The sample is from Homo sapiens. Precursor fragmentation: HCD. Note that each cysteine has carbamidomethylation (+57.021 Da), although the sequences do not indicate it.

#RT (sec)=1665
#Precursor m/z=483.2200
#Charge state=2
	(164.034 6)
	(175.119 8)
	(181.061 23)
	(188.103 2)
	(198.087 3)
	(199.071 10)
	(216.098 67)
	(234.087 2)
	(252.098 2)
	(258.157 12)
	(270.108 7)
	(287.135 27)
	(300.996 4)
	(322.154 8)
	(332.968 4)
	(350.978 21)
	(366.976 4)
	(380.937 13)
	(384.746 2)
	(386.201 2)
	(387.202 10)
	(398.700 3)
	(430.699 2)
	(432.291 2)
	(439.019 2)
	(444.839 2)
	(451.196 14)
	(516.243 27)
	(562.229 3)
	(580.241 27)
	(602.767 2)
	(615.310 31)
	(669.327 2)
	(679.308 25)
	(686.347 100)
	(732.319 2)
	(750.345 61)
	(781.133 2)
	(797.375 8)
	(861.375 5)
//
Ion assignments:
- 175.119: y1 +R
- 322.154: y2 +M(ox)
- 451.196: y3 +E
- 580.241: y4 +E
- 679.308: y5 +V
- 750.345: y6 +A
- 216.098: b2 +SQ
- 287.135: b3 +A
- 386.201: b4 +V
- 258.157: y2-64
- 387.202: y3-64
- 516.243: y4-64
- 562.229: y4-18
- 615.310: y5-64
- 686.347: y6-64
- 861.375: y7-17
- 430.699: y7-18^2
- 198.087: b2-18
- 199.071: b2-17
- 270.108: b3-17
- 188.103: a2
Peptide call: SQAVEEM(ox)R (firm, 99%)
PTMs: oxidation on M7; Precursor error: -3.1 ppm; Matched intensity: 82%; Protein match: DNA-directed RNA polymerases I and III subunit RPAC1 (POLR1C, O15160); Location: 4-11; Neutral mass: 964.425 Da; Residues whose order the peaks leave open: S1-Q2